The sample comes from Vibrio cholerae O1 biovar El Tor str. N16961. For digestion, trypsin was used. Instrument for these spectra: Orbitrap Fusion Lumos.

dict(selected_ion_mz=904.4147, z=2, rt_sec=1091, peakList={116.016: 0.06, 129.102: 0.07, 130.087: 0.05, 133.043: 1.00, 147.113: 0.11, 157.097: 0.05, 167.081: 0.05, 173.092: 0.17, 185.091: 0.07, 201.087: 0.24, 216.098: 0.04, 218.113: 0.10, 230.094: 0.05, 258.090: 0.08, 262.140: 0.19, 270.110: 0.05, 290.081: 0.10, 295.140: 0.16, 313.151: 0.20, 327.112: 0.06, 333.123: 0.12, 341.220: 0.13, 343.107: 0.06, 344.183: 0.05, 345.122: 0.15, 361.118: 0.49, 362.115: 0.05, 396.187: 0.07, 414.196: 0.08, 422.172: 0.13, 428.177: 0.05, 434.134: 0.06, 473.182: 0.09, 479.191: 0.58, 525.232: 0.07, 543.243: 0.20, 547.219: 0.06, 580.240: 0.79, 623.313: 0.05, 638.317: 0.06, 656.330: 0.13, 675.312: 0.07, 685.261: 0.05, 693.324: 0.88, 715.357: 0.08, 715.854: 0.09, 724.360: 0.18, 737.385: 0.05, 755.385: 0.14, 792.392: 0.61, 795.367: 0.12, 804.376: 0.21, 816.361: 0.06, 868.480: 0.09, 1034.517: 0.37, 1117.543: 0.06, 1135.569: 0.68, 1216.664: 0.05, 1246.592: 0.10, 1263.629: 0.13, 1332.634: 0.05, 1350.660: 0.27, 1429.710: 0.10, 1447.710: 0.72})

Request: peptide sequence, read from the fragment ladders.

Precursor record: m/z 904.4147 | charge 2+ | neutral mass 1806.815 Da.

y series, C-terminal end first, starting from the mass of water plus a proton (19.018):
y1 147.113: +128.095 = K
y2 262.140: +115.027 = D
y3 422.172: +160.032 = C(+57.02)
y4 479.191: +57.019 = G
y5 580.240: +101.049 = T
y6 693.324: +113.084 = L/I
y7 792.392: +99.068 = V
y9 1034.517: +242.125 = tentatively E + L/I, or K + N, order unknown
y10 1135.569: +101.052 = T
y11 1263.629: +128.060 = Q
y12 1350.660: +87.031 = S
y13 1447.710: +97.050 = P
Delta (MH+ - last y): 360.11 = an unread stretch

Starting from a proton (1.007), the b series reads from the N-terminus:
b2 201.087: +200.080 = tentatively A + E, order unknown
b3 361.118: +160.031 = C(+57.02)

From these steps alone: [200.080 Da]C[+57.0215]PSQT[242.125 Da]VLTGC[+57.0215]DK. Each L may be isoleucine.

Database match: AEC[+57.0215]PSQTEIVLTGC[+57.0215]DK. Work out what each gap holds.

200.080: AE, 200.080 by calculation
242.125: EI, 242.127 by calculation
Calculated mass 1806.813 Da; observed 1806.815 Da.

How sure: 99%
Fragment ions:
  129.102 y1-H2O
  130.087 y1-NH3
  133.043 imm C(cam)
  147.113 y1
  157.097 PS-CO internal
  167.081 PS-H2O internal
  173.092 a2
  185.091 PS internal
  201.087 b2
  216.098 SQ internal
  230.094 C[+57.0215]P-CO internal
  258.090 C[+57.0215]P internal
  262.140 y2
  290.081 EC[+57.0215] internal
  295.140 PSQ-H2O internal
  313.151 PSQ internal
  327.112 C[+57.0215]PS-H2O internal
  333.123 a3
  343.107 b3-H2O
  344.183 TEI internal
  345.122 C[+57.0215]PS internal
  361.118 b3
  414.196 PSQT internal
  422.172 y3
  434.134 TGC[+57.0215]D internal
  473.182 C[+57.0215]PSQ internal
  479.191 y4
  543.243 PSQTE internal
  580.240 y5
  623.313 y11-H2O²⁺
  656.330 PSQTEI internal
  675.312 y6-H2O
  693.324 y6
  715.357 y13-H2O²⁺
  715.854 y13-H2O²⁺+i
  724.360 y13²⁺
  792.392 y7
  795.367 y14-H2O²⁺
  804.376 y14²⁺
  1034.517 y9
  1135.569 y10
  1246.592 y11-NH3
  1263.629 y11
  1350.660 y12
  1429.710 y13-H2O
  1447.710 y13